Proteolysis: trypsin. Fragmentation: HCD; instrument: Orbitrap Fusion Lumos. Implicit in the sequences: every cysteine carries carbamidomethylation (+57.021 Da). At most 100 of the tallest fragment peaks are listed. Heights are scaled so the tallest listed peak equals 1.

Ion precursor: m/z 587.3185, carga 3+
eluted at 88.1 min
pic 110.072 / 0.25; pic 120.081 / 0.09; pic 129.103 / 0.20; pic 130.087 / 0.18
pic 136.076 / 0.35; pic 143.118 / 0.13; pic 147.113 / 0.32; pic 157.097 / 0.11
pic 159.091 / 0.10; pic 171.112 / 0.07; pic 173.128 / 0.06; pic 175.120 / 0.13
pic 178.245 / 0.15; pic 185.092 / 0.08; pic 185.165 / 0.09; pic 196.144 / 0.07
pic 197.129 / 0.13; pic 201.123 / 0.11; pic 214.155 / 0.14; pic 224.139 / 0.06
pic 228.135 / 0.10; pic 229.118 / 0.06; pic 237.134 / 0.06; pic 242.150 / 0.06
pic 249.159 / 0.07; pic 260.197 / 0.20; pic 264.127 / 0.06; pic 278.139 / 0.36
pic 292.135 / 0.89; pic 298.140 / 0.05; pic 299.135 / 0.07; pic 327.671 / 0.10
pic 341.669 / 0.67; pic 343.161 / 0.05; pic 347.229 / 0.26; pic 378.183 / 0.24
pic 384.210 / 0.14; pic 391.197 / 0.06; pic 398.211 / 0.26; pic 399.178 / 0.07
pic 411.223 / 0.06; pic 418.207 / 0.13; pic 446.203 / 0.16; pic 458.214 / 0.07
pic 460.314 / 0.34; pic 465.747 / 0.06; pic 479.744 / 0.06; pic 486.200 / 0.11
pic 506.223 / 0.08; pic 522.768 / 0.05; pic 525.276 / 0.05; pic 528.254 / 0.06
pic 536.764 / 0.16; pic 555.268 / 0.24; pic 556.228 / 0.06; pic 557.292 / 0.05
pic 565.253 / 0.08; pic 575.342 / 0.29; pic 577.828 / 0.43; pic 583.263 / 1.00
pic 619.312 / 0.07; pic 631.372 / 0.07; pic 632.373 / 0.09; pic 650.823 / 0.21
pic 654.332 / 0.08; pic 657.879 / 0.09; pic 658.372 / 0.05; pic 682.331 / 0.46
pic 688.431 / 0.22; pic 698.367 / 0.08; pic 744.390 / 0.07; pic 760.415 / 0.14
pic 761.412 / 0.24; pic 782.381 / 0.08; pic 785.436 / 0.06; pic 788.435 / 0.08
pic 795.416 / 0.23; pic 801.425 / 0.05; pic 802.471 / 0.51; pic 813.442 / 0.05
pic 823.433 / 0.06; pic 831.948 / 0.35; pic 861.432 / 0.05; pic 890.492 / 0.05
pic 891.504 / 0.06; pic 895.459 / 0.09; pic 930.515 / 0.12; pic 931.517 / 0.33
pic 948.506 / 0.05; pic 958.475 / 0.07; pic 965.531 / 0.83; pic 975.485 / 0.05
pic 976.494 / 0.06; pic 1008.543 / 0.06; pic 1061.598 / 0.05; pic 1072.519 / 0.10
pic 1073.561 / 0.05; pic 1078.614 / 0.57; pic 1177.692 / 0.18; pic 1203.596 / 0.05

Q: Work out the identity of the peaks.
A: 147.113 -> y1; 260.197 -> y2; 347.229 -> y3; 460.314 -> y4; 575.342 -> y5; 688.431 -> y6; 802.471 -> y7; 965.531 -> y8; 1078.614 -> y9; 1177.692 -> y10; 657.879 -> y11++; 788.435 -> y13++; 831.948 -> y14++; 185.092 -> b2; 299.135 -> b3; 446.203 -> b4; 583.263 -> b5; 292.135 -> b5++; 682.331 -> b6; 341.669 -> b6++; 795.416 -> b7; 398.211 -> b7++; 958.475 -> b8; 479.744 -> b8++; 1072.519 -> b9; 536.764 -> b9++; 650.823 -> b11++; 129.103 -> y1-H2O; 130.087 -> y1-NH3; 785.436 -> y7-NH3; 948.506 -> y8-NH3; 1061.598 -> y9-NH3; 823.433 -> y14-NH3++; 565.253 -> b5-H2O; 528.254 -> b9-NH3++; 157.097 -> a2; 418.207 -> a4; 555.268 -> a5; 654.332 -> a6; 173.128 -> int LS-CO; 201.123 -> int LS; 228.135 -> int NL; 229.118 -> int LD; 237.134 -> int HV; 343.161 -> int NLD; 391.197 -> int LYN; 399.178 -> int NFH; 506.223 -> int YNLD; 110.072 -> imm(H); 120.081 -> imm(F); 136.076 -> imm(Y)

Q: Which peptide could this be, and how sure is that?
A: {"PSNFHVLYNLDLSIK": "99%"}

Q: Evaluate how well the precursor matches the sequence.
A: That is an error of +1.8 ppm, since the calculated m/z is 587.3174.

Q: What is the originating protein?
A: Formate--tetrahydrofolate ligase (fhs, Q2RM91), residues 434 to 448; the same sequence is also encoded elsewhere (other genes: 1).

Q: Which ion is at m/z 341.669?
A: The peak at m/z 341.669 is the ion b6++, which here means the first 6 residues (PSNFHV), charge 2+.

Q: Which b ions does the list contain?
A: b2, b3, b4, b5, b6, b7, b8, b9 and b11.